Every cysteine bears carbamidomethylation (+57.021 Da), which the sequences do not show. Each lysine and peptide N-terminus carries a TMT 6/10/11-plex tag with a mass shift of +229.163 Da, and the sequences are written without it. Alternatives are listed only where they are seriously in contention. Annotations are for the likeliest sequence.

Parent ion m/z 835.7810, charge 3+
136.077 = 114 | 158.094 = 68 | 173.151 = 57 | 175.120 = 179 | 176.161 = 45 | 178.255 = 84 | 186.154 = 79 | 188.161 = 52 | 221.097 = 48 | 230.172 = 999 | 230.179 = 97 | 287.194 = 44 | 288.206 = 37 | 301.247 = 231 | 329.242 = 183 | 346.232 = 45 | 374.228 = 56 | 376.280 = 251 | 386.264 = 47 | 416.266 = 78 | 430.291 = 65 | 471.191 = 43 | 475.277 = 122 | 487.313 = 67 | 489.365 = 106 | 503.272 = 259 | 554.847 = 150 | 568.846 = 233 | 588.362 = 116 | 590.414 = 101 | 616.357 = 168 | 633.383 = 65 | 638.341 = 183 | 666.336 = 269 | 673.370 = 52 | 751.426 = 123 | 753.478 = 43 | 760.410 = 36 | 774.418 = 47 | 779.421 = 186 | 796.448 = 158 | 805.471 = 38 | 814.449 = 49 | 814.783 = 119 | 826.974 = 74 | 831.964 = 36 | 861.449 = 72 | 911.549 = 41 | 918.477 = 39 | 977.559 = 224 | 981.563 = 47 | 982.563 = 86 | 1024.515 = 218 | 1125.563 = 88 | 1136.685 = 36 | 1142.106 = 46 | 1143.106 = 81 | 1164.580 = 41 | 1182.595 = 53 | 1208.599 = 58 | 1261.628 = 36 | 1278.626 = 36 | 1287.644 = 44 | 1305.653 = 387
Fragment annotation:
175.12	y1
288.21	y2
416.27	y3
673.37	y5
774.42	y6
861.45	y7
1024.52	y8
1125.56	y9
287.19	b1
374.23	b2
503.27	b3
666.34	b4
779.42	b5
1136.69	b6
568.85	b6++
158.09	y1-NH3
1208.60	y10-CH4SO
1305.65	y11-CH4SO
346.23	a2
475.28	a3
638.34	a4
751.43	a5
814.45	parent-CH4SO+++
136.08	imm Y
230.17	tag ion
814.78	parent-CH4SO+++ 13C
Possible peptides:
1. GSEYLKPM[+15.9949]TYSTQEQLR, probability 99%
Error: +9.0 ppm
Bonds covered: 14 of 16
Source protein: Binding-protein-dependent transport systems inner membrane component (Dhaf_3019, B8FZY1)
Species: Desulfitobacterium hafniense
Neutral mass: 2504.321 Da

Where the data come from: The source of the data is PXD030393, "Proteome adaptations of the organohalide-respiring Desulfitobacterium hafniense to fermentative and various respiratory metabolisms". The sample was prepared from Desulfitobacterium hafniense DCB-2. Cell pellets sonicated, SDS-solubilised, FASP digestion with Lys-C/trypsin, TMT10plex labelling, pooled, OFF-Gel fractionation into 12 fractions; nano RP C18 LC on Orbitrap Fusion Lumos, top-speed DDA with HCD. Sample details: strain: DCB-2; material: cells; extract: OFF-Gel peptide fraction; fraction: 07. Peptides were produced with trypsin as the protease. The mass spectrometer used was Orbitrap Fusion Lumos, with HCD as the fragmentation method.